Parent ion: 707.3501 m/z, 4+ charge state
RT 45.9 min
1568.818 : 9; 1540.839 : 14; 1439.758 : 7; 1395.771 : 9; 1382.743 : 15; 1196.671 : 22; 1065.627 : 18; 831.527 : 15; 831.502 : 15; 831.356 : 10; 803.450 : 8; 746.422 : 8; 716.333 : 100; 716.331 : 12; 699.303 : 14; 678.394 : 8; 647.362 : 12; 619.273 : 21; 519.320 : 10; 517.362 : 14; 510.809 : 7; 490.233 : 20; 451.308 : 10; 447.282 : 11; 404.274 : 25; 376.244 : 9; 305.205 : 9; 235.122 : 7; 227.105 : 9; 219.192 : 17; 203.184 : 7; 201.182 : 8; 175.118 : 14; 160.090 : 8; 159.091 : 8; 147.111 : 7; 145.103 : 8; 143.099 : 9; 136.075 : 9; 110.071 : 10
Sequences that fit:
  [iTRAQ8plex]-VLLSNPHMWWLQDADPENNSR (confidence 0.99)
Modifications: an iTRAQ 8-plex tag on the N-terminus | Chemical formula: C118[13C]7H188N35[15N]O37S | Precursor error: -5.3 ppm | Share of listed intensity explained: 60% | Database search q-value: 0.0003 | From protein: NEDD8 ultimate buster 1 (Nub1, P54729)
What each peak is: 716.333 y6, 404.274 b1, 1196.671 b8, 619.273 y5, 490.233 y4, 1065.627 b7, 831.527 b5, 1382.743 b9, 517.362 b2, 699.303 y6-17, 1540.839 a10, 175.118 y1, 110.071 imm H, 831.356 y7, 1568.818 b10, 159.091 imm W

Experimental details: Organism of origin: Mus musculus. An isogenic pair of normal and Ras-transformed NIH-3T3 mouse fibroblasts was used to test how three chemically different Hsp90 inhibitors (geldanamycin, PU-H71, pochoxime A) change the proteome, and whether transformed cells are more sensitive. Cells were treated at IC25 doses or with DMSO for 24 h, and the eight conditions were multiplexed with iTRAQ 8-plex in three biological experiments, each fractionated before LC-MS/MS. Experimental condition: material: cultured fibroblast cells; time: 24 h treatment; medium: DMEM with 10% fetal bovine serum; mixed in run: normal NIH-3T3 and Ras-transformed NIH-3T3 cells treated with vehicle (DMSO), geldanamycin, PU-H71 or pochoxime A. enzyme=trypsin. The instrument was TripleTOF 5600.